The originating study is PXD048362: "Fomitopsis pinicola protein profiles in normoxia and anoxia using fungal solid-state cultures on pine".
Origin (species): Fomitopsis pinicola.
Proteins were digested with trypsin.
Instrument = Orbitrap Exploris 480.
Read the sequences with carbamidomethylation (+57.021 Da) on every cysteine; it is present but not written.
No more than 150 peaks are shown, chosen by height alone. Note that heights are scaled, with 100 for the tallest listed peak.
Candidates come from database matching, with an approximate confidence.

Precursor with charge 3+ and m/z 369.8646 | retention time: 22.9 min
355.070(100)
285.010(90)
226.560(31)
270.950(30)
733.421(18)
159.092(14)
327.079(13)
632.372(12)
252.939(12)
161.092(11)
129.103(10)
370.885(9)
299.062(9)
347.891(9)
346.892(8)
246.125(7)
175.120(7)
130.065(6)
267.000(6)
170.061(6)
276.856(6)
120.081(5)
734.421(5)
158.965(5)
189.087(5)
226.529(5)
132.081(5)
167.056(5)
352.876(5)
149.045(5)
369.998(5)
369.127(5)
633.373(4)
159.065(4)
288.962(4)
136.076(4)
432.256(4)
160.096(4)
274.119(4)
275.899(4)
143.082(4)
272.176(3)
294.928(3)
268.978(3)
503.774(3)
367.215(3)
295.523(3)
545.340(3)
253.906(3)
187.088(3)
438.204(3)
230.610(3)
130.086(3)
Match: TSWTSLKER - very high
Chemical formula: C48H78N14O16; Calculated monoisotopic mass: 1106.5720 Da; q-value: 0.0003; Neutral mass: 1106.572 Da; Residues whose order the peaks leave open: K7-E8
Explained peaks: 733.421 = y6; 159.092 = immonium W; 632.372 = y5; 161.092 = a2; 175.120 = y1; 734.421 = y6 13C; 189.087 = b2; 633.373 = y5 13C; 432.256 = y3; 160.096 = immonium W 13C; 503.774 = y8++; 367.215 = y6++; 545.340 = y4